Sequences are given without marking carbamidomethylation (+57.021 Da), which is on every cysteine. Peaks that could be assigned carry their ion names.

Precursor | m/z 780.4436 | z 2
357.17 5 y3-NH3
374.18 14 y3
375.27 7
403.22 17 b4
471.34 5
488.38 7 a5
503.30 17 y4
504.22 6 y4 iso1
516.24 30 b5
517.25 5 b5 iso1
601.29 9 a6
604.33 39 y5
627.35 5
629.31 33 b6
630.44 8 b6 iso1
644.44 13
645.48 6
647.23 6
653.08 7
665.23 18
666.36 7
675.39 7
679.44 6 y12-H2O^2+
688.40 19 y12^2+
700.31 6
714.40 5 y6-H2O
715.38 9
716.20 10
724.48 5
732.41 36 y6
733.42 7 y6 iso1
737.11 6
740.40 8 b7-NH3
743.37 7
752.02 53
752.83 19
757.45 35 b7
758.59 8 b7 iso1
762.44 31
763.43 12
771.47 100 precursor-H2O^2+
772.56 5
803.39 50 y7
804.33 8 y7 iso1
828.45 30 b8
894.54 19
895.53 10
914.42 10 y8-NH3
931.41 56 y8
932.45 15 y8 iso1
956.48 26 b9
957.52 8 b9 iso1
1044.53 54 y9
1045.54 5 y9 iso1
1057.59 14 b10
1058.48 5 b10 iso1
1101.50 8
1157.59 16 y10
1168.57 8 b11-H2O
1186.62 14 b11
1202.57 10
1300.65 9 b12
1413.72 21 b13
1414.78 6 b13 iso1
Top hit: IAAFLLQAQTENIK
Confidence: 0.99
Competing matches: none close
Elemental formula: C71H118N18O21; Calculated monoisotopic mass: 1558.8719 Da; Error: +0.5 ppm; Intensity explained: 73%; Backbone bonds with an ion: 11 of 13; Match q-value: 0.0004; Peptide ends: one end was not made by the enzyme; Residues the ladder does not order: I1-A2, A3-F4

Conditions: Recorded for this sample: run type: standard; material: synthetic tryptic peptide pool. The instrument in this experiment was Orbitrap Fusion ETD; ions were fragmented by CID. The fragment scans are low resolution (about ±0.5 m/z). The peptides are synthetic standards.